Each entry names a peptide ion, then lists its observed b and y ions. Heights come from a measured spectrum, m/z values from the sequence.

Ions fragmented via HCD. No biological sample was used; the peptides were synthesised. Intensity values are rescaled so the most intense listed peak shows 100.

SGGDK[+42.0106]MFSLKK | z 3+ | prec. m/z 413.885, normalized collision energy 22
145.061 : 23% [b2]
147.113 : 7% [y1]
202.082 : 1% [b3]
238.166 : 2% [y4 2+]
275.208 : 2% [y2]
311.700 : 4% [y5 2+]
377.220 : 1% [y6 2+]
388.292 : 2% [y3]
462.273 : 12% [y7 2+]
475.324 : 15% [y4]
487.215 : 10% [b5]
519.786 : 10% [y8 2+]
548.297 : 88% [y9 2+]
576.808 : 100% [y10 2+]
618.255 : 5% [b6]
622.392 : 16% [y5]
753.433 : 7% [y6]

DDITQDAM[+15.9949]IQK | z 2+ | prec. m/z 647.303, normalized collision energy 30
147.113 : 15% [y1]
231.061 : 37% [b2]
275.171 : 12% [y2]
344.145 : 19% [b3]
388.255 : 11% [y3]
425.210 : 2% [y7 2+]
445.193 : 19% [b4]
475.734 : 9% [y8 2+]
535.291 : 11% [y4]
606.328 : 23% [y5]
721.355 : 53% [y6]
759.316 : 2% [b7]
849.413 : 42% [y7]
950.461 : 100% [y8]
1063.545 : 2% [y9]

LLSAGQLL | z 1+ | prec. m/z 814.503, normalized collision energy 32
132.102 : 26% [y1]
227.175 : 82% [b2]
245.186 : 72% [y2]
314.207 : 41% [b3]
385.245 : 32% [b4]
442.266 : 28% [b5]
570.325 : 100% [b6]
588.335 : 21% [y6]
683.409 : 37% [b7]

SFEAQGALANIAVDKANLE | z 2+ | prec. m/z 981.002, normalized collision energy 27
148.060 : 6% [y1]
235.108 : 40% [b2]
261.145 : 22% [y2]
364.150 : 55% [b3]
375.187 : 14% [y3]
435.187 : 44% [b4]
446.225 : 7% [y4]
563.246 : 32% [b5]
574.320 : 31% [y5]
620.267 : 19% [b6]
689.346 : 76% [y6]
691.305 : 47% [b7]
758.394 : 4% [b15 2+]
763.912 : 14% [y15 2+]
788.415 : 49% [y7]
793.912 : 4% [b16 2+]
799.431 : 9% [y16 2+]
804.389 : 38% [b8]
850.934 : 22% [b17 2+]
859.452 : 100% [y8]
863.952 : 4% [y17 2+]
875.426 : 28% [b9]
907.476 : 34% [b18 2+]
937.486 : 3% [y18 2+]
989.469 : 14% [b10]
1086.579 : 61% [y10]
1102.553 : 39% [b11]
1157.616 : 82% [y11]
1173.590 : 12% [b12]
1270.700 : 57% [y12]
1272.658 : 10% [b13]
1341.737 : 18% [y13]
1387.685 : 4% [b14]
1398.759 : 61% [y14]
1515.780 : 2% [b15]
1526.817 : 14% [y15]
1586.817 : 12% [b16]
1597.854 : 7% [y16]
1700.860 : 4% [b17]

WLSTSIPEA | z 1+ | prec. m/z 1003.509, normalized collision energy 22
300.171 : 7% [b2]
316.150 : 40% [y3]
387.203 : 7% [b3]
429.234 : 9% [y4]
488.250 : 7% [b4]
516.266 : 4% [y5]
575.282 : 22% [b5]
617.314 : 3% [y6]
688.366 : 100% [b6]
704.346 : 7% [y7]

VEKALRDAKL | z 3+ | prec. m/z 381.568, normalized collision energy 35
132.102 : 35% [y1]
229.118 : 17% [b2]
260.197 : 20% [y2]
331.234 : 15% [y3]
393.745 : 7% [y7 2+]
406.735 : 3% [b7 2+]
428.250 : 7% [b4]
442.253 : 3% [b8 2+]
446.261 : 4% [y4]
457.793 : 19% [y8 2+]
522.314 : 8% [y9 2+]
602.362 : 23% [y5]
715.446 : 32% [y6]
786.483 : 100% [y7]
812.462 : 4% [b7]
914.578 : 4% [y8]

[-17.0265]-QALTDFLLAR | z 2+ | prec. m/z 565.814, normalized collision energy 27
175.119 : 20% [y1]
183.076 : 3% [b2]
246.156 : 60% [y2]
296.160 : 31% [b3]
310.200 : 2% [y5 2+]
359.240 : 74% [y3]
397.208 : 42% [b4]
418.237 : 11% [y7 2+]
472.324 : 65% [y4]
474.779 : 6% [y8 2+]
512.235 : 44% [b5]
619.393 : 83% [y5]
659.304 : 32% [b6]
734.420 : 100% [y6]
772.388 : 14% [b7]
835.467 : 58% [y7]
885.472 : 3% [b8]